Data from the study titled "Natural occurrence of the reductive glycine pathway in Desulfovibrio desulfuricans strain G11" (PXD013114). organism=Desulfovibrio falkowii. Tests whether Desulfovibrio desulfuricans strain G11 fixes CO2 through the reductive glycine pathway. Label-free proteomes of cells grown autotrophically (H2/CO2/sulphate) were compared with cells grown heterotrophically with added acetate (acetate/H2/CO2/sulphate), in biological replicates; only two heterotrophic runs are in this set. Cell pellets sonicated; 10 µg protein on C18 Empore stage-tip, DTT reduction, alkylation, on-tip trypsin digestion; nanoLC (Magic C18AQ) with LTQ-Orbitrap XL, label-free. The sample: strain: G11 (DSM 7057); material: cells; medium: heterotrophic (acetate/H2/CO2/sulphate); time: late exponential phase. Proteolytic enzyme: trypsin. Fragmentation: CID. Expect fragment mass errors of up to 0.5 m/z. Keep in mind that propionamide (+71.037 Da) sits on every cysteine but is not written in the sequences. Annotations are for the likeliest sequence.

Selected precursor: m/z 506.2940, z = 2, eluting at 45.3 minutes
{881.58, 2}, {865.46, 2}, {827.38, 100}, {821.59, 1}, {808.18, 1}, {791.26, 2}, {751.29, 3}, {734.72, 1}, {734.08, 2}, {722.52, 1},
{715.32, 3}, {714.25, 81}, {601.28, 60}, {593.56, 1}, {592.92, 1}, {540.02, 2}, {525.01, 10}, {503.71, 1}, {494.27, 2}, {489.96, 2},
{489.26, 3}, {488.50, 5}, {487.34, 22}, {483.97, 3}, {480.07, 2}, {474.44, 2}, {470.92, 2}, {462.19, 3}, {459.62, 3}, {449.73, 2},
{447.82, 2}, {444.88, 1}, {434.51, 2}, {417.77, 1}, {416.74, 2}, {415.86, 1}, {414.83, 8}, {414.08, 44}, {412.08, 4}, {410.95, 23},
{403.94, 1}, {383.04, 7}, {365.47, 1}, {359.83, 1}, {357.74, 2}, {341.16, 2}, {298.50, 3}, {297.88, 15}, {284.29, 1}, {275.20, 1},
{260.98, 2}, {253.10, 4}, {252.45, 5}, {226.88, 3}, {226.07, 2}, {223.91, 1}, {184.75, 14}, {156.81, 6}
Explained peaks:
  260.98 y3 +GGK
  487.34 y5 +PE
  601.28 y6 +N
  714.25 y7 +I
  827.38 y8 +I
  414.08 y8(2+)
  470.92 y9(2+) +I
  184.75 b2 +AI
  297.88 b3 +I
  410.95 b4 +I
  525.01 b5 +N
  751.29 b7 +PE
  383.04 a4
  412.08 b4 M+1
  488.50 y5 M+1
  715.32 y7 M+1
Possible sequences:
1) AIIINPEGGK (99%)
Mods: none; Error: -2.6 ppm; Intensity explained: 82%; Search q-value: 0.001; Source protein: Aldehyde ferredoxin oxidoreductase C-terminal domain-containing protein (Defa_04250, A0ABQ0E5E6); Species: Desulfovibrio falkowii; Precursor neutral mass: 1010.573 Da; Order not fixed by the main ion series: P6-E7, G8-K10